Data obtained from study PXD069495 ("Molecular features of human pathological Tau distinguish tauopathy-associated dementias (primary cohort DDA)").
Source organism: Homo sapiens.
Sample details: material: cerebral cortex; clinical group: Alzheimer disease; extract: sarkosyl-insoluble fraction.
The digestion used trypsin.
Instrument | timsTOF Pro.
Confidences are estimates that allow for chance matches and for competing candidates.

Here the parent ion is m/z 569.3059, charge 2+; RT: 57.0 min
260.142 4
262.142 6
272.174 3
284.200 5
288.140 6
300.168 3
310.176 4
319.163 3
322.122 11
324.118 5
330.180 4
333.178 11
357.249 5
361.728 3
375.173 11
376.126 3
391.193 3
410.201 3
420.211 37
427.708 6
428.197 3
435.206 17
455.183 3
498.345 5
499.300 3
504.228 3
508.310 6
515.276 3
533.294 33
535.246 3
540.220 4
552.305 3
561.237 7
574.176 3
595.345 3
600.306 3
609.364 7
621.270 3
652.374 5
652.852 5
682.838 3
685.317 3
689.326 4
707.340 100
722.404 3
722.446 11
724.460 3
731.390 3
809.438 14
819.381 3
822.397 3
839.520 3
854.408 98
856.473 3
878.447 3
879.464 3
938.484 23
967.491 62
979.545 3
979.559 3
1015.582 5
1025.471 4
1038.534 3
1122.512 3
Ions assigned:
262.142	y(2) +DK
333.178	y(3) +A
420.211	y(4) +S
533.294	y(5) +L
707.340	y(6) +C(pam)
854.408	y(7) +F
427.708	y(7)++
967.491	y(8) +I
284.200	b(3) +AVI
515.276	y(5)-H2O
689.326	y(6)-H2O
260.142	internal C(pam)L-CO
288.140	internal C(pam)L
322.122	internal FC(pam)
375.173	internal C(pam)LS
435.206	internal IFC(pam)
Putative peptide: AVIFC(pam)LSADK 99%
Molecular formula: C51H84N12O15S
Matched intensity: 66%
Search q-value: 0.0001
From protein: Destrin (DSTN, P60981)
Neutral mass: 1136.597 Da
Residues whose order the peaks leave open: A1-V2, D9-K10